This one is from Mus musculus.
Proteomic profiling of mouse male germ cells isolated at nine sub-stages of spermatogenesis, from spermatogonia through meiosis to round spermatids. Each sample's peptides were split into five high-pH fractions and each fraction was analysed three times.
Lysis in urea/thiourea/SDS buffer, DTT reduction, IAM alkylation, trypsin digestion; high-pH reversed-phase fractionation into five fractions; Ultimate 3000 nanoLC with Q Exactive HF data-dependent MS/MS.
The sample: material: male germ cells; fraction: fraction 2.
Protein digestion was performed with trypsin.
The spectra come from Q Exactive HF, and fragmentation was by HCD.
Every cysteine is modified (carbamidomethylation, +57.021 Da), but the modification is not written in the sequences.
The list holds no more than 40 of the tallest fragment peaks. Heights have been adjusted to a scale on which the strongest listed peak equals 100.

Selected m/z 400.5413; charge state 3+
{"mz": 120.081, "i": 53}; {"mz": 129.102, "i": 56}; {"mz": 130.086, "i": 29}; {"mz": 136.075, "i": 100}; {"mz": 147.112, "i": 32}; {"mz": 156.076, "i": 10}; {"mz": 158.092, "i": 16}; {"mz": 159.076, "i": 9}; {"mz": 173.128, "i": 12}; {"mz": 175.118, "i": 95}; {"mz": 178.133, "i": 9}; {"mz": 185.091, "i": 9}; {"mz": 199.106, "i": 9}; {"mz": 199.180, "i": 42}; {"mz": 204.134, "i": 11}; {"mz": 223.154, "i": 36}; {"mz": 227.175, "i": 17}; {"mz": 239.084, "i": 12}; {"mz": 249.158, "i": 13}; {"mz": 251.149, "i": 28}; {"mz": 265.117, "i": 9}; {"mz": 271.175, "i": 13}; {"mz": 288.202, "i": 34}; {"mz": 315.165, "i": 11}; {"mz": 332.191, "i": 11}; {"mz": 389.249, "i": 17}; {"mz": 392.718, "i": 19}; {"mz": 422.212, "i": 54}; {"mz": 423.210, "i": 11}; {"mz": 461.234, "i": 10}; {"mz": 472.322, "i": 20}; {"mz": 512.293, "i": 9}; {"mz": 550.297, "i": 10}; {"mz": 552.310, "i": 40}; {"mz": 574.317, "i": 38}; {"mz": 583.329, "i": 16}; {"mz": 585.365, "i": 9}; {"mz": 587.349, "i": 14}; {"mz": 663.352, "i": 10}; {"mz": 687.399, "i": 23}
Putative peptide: HIGNPEYLTR
Probability correct: 95%
Other candidates: HIGNPEYTLR (confidence 5%)
PTMs: none
Calculated monoisotopic mass: 1198.6095 Da
Mass error: -6.2 ppm
Matched intensity: 39%
Bonds covered: 5 of 9
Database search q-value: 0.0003
Protein match: Centrosomal protein of 41 kDa (Cep41, Q99NF3)
Taxon: Mus musculus
Precursor neutral mass: 1198.602 Da
Assignments for the first candidate: 136.075 Y immonium, 175.118 y1, 422.212 b4, 552.310 y4, 223.154 a2, 251.149 b2, 389.249 y3, 158.092 y1-17